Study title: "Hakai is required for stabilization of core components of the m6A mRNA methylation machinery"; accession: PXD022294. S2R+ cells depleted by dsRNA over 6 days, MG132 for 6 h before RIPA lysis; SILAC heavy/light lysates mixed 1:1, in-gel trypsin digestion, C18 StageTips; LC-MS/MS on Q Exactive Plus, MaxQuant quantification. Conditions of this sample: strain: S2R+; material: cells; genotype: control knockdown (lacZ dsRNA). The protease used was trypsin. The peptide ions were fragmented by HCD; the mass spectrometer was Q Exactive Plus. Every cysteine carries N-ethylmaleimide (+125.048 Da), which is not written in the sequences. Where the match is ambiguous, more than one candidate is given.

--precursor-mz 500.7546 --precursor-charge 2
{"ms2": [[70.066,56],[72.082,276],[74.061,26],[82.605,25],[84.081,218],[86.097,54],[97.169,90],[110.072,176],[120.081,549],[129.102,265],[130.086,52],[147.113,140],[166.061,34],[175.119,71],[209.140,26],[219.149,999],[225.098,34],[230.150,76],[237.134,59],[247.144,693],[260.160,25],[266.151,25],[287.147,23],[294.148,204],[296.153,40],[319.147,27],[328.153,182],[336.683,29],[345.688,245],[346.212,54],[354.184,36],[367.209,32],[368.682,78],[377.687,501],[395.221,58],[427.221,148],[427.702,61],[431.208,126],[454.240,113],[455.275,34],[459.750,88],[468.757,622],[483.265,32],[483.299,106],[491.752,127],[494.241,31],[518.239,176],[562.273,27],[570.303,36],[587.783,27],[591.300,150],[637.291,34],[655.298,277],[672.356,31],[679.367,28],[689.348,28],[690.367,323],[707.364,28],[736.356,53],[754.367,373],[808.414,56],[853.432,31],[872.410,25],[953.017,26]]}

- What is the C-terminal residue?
  That is lysine (K).

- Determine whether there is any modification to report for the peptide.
  Yes, specifically oxidation on M7.

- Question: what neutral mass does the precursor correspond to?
  A neutral mass of 999.495 Da follows from (m/z − 1.00728) × 2.

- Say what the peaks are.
  147.113: y1 +K
294.148: y2 +M(ox)
431.208: y3 +H
518.239: y4 +S
655.298: y5 +H
328.153: y5 2+
754.367: y6 +V
377.687: y6 2+
853.432: y7 +V
427.221: y7 2+
247.144: b2 +FV
346.212: b3 +V
570.303: b5 +HS
707.364: b6 +H
354.184: b6 2+
427.702: b7 2+ +M(ox)
129.102: y1-H2O
130.086: y1-NH3
230.150: y2-CH4SO
367.209: y3-CH4SO
454.240: y4-CH4SO
591.300: y5-CH4SO
637.291: y5-H2O
296.153: y5-CH4SO 2+
319.147: y5-H2O 2+
690.367: y6-CH4SO
736.356: y6-H2O
345.688: y6-CH4SO 2+
368.682: y6-H2O 2+
395.221: y7-CH4SO 2+
689.348: b6-H2O
219.149: a2
679.367: a6
468.757: p-CH4SO 2+
491.752: p-H2O 2+
209.140: VH-CO internal
225.098: HS internal
237.134: VH internal
72.082: imm(V)
84.081: imm(K-NH3)
110.072: imm(H)
120.081: imm(F)

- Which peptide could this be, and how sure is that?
  FVVHSHM(ox)K (very high)